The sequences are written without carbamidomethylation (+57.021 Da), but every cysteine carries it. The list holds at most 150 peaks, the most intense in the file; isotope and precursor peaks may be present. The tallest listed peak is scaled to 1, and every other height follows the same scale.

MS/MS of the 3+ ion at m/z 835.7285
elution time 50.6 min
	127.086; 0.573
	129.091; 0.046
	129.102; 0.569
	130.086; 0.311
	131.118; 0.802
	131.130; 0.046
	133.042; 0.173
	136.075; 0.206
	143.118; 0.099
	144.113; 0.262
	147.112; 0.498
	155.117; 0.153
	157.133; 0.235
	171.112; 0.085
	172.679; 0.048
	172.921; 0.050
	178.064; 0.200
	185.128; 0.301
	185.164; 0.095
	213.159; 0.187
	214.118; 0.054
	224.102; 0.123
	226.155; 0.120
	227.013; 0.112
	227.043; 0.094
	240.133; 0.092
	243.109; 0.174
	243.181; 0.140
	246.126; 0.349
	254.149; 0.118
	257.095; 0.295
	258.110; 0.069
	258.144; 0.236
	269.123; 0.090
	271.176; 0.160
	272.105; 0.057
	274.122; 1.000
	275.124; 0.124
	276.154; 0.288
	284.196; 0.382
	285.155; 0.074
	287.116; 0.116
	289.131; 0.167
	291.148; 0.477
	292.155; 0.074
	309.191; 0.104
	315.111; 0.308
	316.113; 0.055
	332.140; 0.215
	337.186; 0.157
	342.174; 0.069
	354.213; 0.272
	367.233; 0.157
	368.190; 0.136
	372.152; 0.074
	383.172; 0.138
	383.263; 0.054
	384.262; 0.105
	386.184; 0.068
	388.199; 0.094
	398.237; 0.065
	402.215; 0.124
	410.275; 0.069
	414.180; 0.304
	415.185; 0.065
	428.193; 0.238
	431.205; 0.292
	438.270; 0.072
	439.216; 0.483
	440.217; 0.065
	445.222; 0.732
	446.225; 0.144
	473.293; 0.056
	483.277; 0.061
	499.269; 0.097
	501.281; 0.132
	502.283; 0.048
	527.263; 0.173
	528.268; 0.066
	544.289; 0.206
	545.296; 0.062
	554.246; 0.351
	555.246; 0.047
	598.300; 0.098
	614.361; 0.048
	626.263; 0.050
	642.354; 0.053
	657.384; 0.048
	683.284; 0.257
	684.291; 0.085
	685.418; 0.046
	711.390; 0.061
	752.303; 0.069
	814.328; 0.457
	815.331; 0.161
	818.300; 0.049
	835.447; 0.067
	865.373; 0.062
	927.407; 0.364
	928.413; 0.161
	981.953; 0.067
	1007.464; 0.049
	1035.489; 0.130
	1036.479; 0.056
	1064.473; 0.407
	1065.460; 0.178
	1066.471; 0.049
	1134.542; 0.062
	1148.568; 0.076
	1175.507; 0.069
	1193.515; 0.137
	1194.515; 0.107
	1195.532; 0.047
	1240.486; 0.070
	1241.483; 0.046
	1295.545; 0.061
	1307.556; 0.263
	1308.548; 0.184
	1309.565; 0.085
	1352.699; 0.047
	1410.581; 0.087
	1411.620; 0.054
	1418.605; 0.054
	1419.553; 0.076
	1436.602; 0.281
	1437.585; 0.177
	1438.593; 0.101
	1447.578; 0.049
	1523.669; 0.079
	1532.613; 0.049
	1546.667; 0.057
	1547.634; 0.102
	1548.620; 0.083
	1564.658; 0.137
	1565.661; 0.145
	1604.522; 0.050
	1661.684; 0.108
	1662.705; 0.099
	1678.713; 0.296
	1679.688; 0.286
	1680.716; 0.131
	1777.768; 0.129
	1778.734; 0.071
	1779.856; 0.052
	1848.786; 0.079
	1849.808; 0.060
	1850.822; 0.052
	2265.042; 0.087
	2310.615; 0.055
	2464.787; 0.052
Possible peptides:
  ICK[+43.0058]VLAVNQENEHLMEDYEK - 90%
PTMs: carbamylation on K3
Molecular formula: C106H169N29O37S2
Error: -1.6 ppm
Matched intensity: 58%
Bonds covered: 18 of 19
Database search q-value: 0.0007
Observed mass: 2504.164 Da
Residues whose order the peaks leave open: I1-C2
Annotation: 274.12 = b2, 445.22 = b3, 129.10 = y1-H2O, 147.11 = y1, 439.22 = y3, 814.33 = y6, 1064.47 = y8, 284.20 = internal-VLA, 927.41 = y7, 554.25 = y4, 246.13 = a2, 130.09 = y1-NH3, 185.13 = internal-LA, 1678.71 = y13, 431.21 = internal-CK[+43.0058]V, 276.15 = y2, 1436.60 = y11, 1307.56 = y10, 683.28 = y5, 428.19 = b3-NH3, 258.14 = y2-H2O, 157.13 = internal-LA-CO, 332.14 = internal-CK[+43.0058], 544.29 = b4, 136.08 = imm(Y), 213.16 = internal-VL, 1308.55 = y10 isotope, 243.11 = internal-NQ, 133.04 = imm(C(cam)), 527.26 = b4-NH3, 928.41 = y7 isotope, 815.33 = y6 isotope, 271.18 = internal-K[+43.0058]V, 1565.66 = y12 isotope, 446.23 = b3 isotope, 243.18 = internal-K[+43.0058]V-CO, 1193.52 = y9, 1564.66 = y12, 1777.77 = y14, 275.12 = b2 isotope, 1661.68 = y13-NH3, 1194.52 = y9 isotope, 384.26 = internal-K[+43.0058]VL, 1547.63 = y12-NH3, 143.12 = internal-AV-CO, 185.16 = internal-VL-CO, 171.11 = internal-AV, 684.29 = y5 isotope, 1848.79 = y15, 1419.55 = y11-NH3, 372.15 = internal-NQE, 285.16 = internal-AVN, 258.11 = internal-QE, 1175.51 = y9-H2O, 342.17 = internal-VNQ, 528.27 = b4-NH3 isotope, 398.24 = internal-LAVN, 440.22 = y3 isotope, 545.30 = b4 isotope, 711.39 = b6-NH3, 1546.67 = y12-H2O, 1418.61 = y11-H2O, 214.12 = internal-VN, 383.26 = internal-VLAV, 657.38 = b5, 555.25 = y4 isotope

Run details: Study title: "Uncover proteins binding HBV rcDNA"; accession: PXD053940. Origin (species): Homo sapiens. Sample conditions: strain: HepG2-NTCP-K7; material: cell extract; time: 5 min; extract: streptavidin bead pull-down, urea elution. Enzyme used for proteolysis: trypsin. The mass spectrometer used was Orbitrap Exploris 480, with HCD as the fragmentation method.